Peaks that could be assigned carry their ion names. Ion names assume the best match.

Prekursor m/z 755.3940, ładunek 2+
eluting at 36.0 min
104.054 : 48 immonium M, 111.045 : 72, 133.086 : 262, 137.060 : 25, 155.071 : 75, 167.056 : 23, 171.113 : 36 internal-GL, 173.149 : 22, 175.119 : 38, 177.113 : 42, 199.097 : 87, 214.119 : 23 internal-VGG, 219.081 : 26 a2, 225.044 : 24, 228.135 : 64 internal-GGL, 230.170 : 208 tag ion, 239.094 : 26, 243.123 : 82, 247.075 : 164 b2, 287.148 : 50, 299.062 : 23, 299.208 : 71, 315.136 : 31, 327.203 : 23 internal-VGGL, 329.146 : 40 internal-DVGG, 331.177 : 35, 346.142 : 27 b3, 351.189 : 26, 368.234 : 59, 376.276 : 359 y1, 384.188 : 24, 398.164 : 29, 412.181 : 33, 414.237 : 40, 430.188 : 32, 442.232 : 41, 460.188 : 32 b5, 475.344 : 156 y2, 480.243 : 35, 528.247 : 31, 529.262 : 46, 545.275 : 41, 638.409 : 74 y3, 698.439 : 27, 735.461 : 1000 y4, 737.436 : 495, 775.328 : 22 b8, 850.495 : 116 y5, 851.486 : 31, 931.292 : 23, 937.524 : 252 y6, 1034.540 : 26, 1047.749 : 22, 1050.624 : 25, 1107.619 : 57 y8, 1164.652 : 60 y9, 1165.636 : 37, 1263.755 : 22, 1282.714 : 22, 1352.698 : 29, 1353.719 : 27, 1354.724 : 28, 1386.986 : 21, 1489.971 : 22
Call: MDVGGLSDPYVK(+229.16)
Estimated probability: 99%
Modified residues: a TMT 6/10/11-plex tag on K12; Precursor mass error: -0.9 ppm; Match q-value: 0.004; Precursor neutral mass: 1508.773 Da; Stretches of unproven order: M1-D2

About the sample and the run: Organism of origin: Mus musculus. The sample: material: brain; tmt mix: wobbler and wild type; fraction: 5. The enzyme used for digestion was trypsin. The experiment used Q Exactive as its mass spectrometer.